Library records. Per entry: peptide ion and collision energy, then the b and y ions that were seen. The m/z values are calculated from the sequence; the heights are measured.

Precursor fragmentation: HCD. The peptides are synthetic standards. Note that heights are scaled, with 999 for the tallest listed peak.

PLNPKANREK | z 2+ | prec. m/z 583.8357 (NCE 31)
147.113	210	y1
211.144	440	b2
325.187	639	b3
373.219	50	y6++
421.746	190	y7++
446.262	50	b8++
478.767	729	y8++
510.783	60	b9++
535.309	260	y9++
546.299	60	y4
617.337	170	y5
745.432	80	y6
842.484	999	y7
956.527	290	y8

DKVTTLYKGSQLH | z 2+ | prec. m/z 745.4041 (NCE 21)
156.077	999	y1
244.129	220	b2
269.161	180	y2
343.198	360	b3
444.245	140	b4
541.273	330	y5
545.293	130	b5
574.309	100	y10++
623.843	390	y11++
658.377	310	b6
667.869	160	b12++
669.368	210	y6
687.891	480	y12++
821.440	140	b7
832.431	440	y7
945.515	230	y8
949.535	190	b8
1046.563	230	y9
1147.611	539	y10
1221.647	70	b11
1246.679	100	y11
1334.731	480	b12

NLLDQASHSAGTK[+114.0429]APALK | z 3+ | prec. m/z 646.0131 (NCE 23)
147.113	30	y1
228.134	180	b2
341.218	90	b3
421.758	10	y7++
428.287	30	y4
450.269	20	y8++
456.245	20	b4
499.324	30	y5
597.833	10	y11++
641.349	40	y12++
676.868	60	y13++
719.358	10	b13++
740.897	80	y14++
754.876	10	b14++
798.410	559	y15++
803.403	10	b15++
854.952	999	y16++
895.463	20	b17++
899.531	40	y8
1037.501	20	b10
1057.600	10	y10

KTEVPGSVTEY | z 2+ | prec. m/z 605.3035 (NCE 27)
182.081	460	y1
230.150	30	b2
311.124	100	y2
350.187	20	b7++
359.193	30	b3
399.721	20	b8++
412.171	130	y3
450.245	110	b9++
458.261	889	b4
511.240	10	y4
514.767	40	b10++
555.314	40	b5
612.335	30	b6
699.367	160	b7
752.346	999	y7
798.436	509	b8
851.415	40	y8
899.483	460	b9
1028.526	549	b10

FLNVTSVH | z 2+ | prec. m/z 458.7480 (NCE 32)
156.077	999	y1
255.145	270	y2
261.160	290	b2
342.177	260	y3
375.203	150	b3
443.225	480	y4
474.271	20	b4
542.293	180	y5
656.336	579	y6
769.420	100	y7